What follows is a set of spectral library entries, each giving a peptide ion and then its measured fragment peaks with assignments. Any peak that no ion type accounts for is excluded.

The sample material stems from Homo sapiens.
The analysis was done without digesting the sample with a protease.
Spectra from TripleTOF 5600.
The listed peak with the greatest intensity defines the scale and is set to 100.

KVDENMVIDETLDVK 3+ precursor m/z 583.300
104.05:6 [imm(M)]
229.12:17 [ID internal]
245.08:7 [DE internal]
246.18:20 [y2]
330.17:12 [TLD internal]
343.20:7 [b3]
346.13:6 [DET internal]
359.12:11 [DEN internal]
361.21:12 [y3]
459.21:7 [IDET internal]
474.30:15 [y4]
490.15:11 [DENM internal]
569.25:18 [b5-NH3]
575.34:26 [y5]
586.28:38 [b5]
689.33:7 [a6]
700.30:18 [b6-NH3]
704.39:24 [y6]
717.32:100 [b6]
801.40:8 [b14^2]
816.39:53 [b7]
819.41:86 [y7]
914.50:6 [y8-H2O]
929.49:8 [b8]
932.49:79 [y8]
1031.56:8 [y9]
Conf.: 99%

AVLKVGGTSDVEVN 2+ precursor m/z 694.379
133.06:16 [y1]
143.12:6 [a2]
171.11:9 [b2]
232.13:7 [y2]
284.20:16 [b3]
344.15:7 [y3-NH3]
511.36:24 [b5]
619.33:11 [b13-H2O^2]
628.35:8 [b13^2]
726.43:6 [b8]
928.51:87 [b10]
1009.53:10 [b11-H2O]
1027.60:20 [b11]
1104.56:17 [y11]
1138.61:10 [b12-H2O]
1156.64:100 [b12]
1217.62:11 [y12]
1255.67:11 [b13]
Conf.: 99%

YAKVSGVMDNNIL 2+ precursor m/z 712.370
136.07:52 [imm(Y)]
462.27:56 [b4]
531.30:46 [b5-H2O]
705.39:98 [b7]
719.36:86 [y6]
836.42:71 [b8]
945.42:52 [y9-NH3]
951.47:93 [b9]
1065.50:69 [b10]
1161.53:53 [b11-H2O]
1179.54:100 [b11]
1292.63:60 [b12]
Conf.: 99%

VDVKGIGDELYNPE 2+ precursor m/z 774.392
136.07:12 [imm(Y)]
148.06:7 [y1]
215.10:4 [b2]
245.11:100 [y2]
359.15:5 [y3]
612.37:5 [b6]
784.43:7 [b8]
913.48:8 [b9]
1008.55:5 [b10-H2O]
1026.55:6 [b10]
1161.61:5 [a11]
1189.61:5 [b11]
1286.64:10 [b12-NH3]
1303.65:28 [b12]
1333.68:8 [y12]
Conf.: 99%